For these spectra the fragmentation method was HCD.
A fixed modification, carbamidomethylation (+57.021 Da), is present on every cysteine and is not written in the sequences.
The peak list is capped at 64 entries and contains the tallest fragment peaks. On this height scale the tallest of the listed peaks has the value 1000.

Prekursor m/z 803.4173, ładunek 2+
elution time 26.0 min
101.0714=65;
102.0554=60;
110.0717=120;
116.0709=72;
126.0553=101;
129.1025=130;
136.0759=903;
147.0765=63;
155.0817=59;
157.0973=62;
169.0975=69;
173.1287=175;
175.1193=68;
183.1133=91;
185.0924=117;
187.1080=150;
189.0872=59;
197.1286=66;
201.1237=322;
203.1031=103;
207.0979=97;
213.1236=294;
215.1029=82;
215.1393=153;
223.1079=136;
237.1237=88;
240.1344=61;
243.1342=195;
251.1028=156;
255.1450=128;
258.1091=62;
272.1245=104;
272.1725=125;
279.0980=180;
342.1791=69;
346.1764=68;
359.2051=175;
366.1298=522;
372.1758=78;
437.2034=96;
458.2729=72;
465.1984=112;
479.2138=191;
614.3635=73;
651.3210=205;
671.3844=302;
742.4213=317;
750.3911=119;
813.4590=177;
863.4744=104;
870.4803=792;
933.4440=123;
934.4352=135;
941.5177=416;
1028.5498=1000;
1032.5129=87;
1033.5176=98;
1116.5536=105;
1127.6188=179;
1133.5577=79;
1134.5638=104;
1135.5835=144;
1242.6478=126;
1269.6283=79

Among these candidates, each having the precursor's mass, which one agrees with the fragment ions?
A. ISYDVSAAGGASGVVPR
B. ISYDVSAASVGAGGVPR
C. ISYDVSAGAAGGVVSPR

C. The counts of b and y ions that match are 11 for A, 9 for B and 15 for C.

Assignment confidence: 99%
Ion assignments: 129.1025 [internal-GV-CO] | 136.0759 [Y immonium] | 157.0973 [internal-GV] | 169.0975 [internal-VS-H2O] | 173.1287 [a2] | 175.1193 [y1] | 183.1133 [b2-H2O] | 185.0924 [internal-SP] | 187.1080 [internal-VS] | 201.1237 [b2] | 215.1029 [internal-DV] | 223.1079 [internal-SY-CO] | 251.1028 [internal-SY] | 255.1450 [y2-NH3] | 272.1725 [y2] | 279.0980 [internal-YD] | 342.1791 [y3-NH3] | 346.1764 [b3-H2O] | 359.2051 [y3] | 366.1298 [internal-SYD] | 458.2729 [y4] | 465.1984 [internal-SYDV] | 479.2138 [b4] | 614.3635 [y6] | 671.3844 [y7] | 742.4213 [y8] | 813.4590 [y9] | 870.4803 [y10] | 941.5177 [y11] | 1028.5498 [y12] | 1127.6188 [y13] | 1242.6478 [y14]